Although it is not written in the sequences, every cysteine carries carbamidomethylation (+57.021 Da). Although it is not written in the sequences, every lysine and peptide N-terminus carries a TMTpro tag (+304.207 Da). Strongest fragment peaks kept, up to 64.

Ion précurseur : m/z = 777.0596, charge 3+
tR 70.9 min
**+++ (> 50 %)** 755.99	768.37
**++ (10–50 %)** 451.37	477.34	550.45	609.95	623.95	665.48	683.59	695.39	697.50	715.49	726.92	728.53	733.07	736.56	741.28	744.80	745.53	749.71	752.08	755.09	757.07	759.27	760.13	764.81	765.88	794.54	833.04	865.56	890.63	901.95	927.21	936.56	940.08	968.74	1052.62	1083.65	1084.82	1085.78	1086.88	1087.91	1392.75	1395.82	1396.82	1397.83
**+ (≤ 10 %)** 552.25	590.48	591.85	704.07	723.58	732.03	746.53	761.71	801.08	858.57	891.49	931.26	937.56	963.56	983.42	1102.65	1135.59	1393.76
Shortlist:
1) GN[+0.9840]AM[+15.9949]VEEGHFAAEDVK	high
Chemical formula: C88[13C]14H159N21[15N]4O34S
Observed mass: 2328.157 Da
Annotated peaks: y1 = 451.37, b2 = 477.34, y2 = 550.45, b9²⁺ = 623.95, y3 = 665.48, b4 = 695.39, b10²⁺ = 697.50, y10²⁺ = 704.07, b11²⁺ = 733.07, b12²⁺ or y11²⁺ = 768.37, y4 = 794.54, b13²⁺ = 833.04, y5 = 865.56, b14²⁺ = 890.63, y14²⁺ = 927.21, y6 = 936.56, y6 isotope = 937.56, b15²⁺ = 940.08, b7 = 1052.62, y7 = 1083.65

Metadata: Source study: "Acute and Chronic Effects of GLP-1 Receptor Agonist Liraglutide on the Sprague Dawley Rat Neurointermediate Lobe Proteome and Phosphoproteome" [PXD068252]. Sample origin: Rattus norvegicus. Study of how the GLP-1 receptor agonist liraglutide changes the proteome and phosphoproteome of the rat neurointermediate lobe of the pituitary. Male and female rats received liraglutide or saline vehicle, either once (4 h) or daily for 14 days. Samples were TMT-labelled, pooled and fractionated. Sample conditions: material: neurointermediate lobe of pituitary; strain: Sprague Dawley; fraction: 10. The protease used was trypsin. Instrument used: Orbitrap Fusion Lumos. Fragmentation used: CID. Fragments were measured at unit resolution, so match them within 0.5 m/z.